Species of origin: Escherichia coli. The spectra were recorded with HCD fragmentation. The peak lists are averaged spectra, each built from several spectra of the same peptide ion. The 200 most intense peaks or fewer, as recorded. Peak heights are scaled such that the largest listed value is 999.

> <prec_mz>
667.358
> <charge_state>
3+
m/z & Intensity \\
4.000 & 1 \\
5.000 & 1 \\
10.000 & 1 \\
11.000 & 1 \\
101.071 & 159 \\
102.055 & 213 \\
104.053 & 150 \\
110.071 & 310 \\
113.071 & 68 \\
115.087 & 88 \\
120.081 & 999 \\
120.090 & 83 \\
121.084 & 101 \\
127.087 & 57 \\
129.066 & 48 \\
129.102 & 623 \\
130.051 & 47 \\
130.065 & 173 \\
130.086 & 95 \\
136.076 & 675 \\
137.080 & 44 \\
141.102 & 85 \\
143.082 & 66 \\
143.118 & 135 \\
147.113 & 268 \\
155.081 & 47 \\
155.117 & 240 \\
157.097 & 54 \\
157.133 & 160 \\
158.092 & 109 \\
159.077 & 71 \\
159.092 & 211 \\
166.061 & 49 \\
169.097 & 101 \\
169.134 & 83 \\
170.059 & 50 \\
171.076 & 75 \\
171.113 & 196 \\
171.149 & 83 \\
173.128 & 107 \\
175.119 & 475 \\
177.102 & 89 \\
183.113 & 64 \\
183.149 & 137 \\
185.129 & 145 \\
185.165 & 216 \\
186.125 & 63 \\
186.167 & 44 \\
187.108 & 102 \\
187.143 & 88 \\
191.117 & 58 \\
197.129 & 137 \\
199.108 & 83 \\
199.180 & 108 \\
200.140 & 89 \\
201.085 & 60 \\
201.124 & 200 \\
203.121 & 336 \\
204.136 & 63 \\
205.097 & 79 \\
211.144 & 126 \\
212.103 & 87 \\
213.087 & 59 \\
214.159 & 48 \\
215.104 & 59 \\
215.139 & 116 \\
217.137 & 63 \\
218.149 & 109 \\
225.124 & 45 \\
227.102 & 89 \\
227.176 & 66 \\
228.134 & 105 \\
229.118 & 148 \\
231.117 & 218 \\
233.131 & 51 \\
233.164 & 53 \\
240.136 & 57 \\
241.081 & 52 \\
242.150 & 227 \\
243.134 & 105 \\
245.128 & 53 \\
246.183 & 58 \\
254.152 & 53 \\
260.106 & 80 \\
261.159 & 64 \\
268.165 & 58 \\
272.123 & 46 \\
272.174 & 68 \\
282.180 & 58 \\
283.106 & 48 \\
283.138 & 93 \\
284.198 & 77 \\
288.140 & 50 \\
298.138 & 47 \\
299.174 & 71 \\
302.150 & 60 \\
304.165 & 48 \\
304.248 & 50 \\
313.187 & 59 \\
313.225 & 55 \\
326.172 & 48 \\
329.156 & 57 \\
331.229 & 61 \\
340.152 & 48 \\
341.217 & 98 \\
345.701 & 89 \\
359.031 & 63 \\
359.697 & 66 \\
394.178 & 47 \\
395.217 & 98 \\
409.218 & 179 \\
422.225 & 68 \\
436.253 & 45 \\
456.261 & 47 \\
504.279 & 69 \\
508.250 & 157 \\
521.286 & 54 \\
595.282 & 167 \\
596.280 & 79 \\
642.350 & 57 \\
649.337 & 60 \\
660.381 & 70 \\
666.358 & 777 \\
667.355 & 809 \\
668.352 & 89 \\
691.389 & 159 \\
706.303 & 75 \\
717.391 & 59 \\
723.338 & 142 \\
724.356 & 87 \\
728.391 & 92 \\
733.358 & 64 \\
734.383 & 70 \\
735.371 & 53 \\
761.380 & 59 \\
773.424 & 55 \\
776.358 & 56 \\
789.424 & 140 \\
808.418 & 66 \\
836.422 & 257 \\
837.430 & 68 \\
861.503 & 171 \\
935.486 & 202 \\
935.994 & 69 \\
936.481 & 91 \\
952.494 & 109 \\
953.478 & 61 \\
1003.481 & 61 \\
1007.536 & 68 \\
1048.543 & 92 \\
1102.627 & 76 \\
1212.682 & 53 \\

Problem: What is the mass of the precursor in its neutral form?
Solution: The expression (m/z − 1.00728) × 3 evaluates to 1999.052 Da.

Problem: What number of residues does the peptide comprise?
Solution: 18 amino acid residues.

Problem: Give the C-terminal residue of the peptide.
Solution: Residue: arginine (R).

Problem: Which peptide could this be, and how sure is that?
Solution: PANPQPIAYLVLQADSFR [99%]

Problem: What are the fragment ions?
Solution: 175.12: y1; 409.22: y3; 595.28: y5; 298.14: y5^2; 723.34: y6; 836.42: y7; 935.49: y8; 169.10: b2; 283.14: b3; 508.25: b5; 789.42: b8; 952.49: b9; 158.09: y1-NH3; 706.30: y6-NH3; 141.10: a2; 667.36: precursor^3; 282.18: int(PIA); 313.19: int(LQA); 341.22: int(VLQ); 436.25: int(PQPI); 101.07: imm(Q); 120.08: imm(F); 136.08: imm(Y); 121.08: imm(F) isotope; 137.08: imm(Y) isotope; 596.28: y5 isotope; 837.43: y7 isotope; 936.48: y8 isotope

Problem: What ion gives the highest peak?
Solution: That peak, m/z 120.081, is imm(F): the immonium ion of phenylalanine.